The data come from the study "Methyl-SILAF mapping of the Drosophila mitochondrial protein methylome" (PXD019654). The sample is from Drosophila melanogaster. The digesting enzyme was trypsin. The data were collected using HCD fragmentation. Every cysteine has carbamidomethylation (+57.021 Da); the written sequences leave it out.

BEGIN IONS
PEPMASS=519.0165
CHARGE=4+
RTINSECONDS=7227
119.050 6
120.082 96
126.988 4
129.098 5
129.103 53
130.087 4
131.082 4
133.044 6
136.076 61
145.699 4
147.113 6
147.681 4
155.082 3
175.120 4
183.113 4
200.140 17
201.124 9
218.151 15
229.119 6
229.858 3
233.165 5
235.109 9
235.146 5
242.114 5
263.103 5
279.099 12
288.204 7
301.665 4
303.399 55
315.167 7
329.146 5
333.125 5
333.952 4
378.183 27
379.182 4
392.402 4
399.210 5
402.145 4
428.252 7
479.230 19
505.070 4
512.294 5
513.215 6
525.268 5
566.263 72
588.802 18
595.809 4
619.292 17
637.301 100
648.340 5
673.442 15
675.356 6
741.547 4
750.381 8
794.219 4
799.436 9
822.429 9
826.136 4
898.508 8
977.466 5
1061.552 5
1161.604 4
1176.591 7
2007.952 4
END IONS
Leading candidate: AKDLNKEVYDFLASTCAK
Estimated confidence: firm, 99%
Chemical formula: C91H145N23O30S
Monoisotopic mass: 2072.0248 Da
Intensity explained: 71%
Order taken from the database: A1-K2, N5-E7, Y9-D10
Marked peaks:
y1 147.11
y2 218.15
y3 378.18
y4 479.23
y5 566.26
y6 637.30
y7 750.38
b2 200.14
b3 315.17
b4 428.25
b7 799.44
b8 898.51
b10 1176.59
b10 2+ 588.80
y1-H2O 129.10
y1-NH3 130.09
y2-NH3 201.12
b2-NH3 183.11
b5-NH3 525.27
internal DL 229.12
internal DF-CO 235.11
internal DF 263.10
internal YD 279.10
internal TCA 333.13
immonium F 120.08
immonium C(cam) 133.04
immonium Y 136.08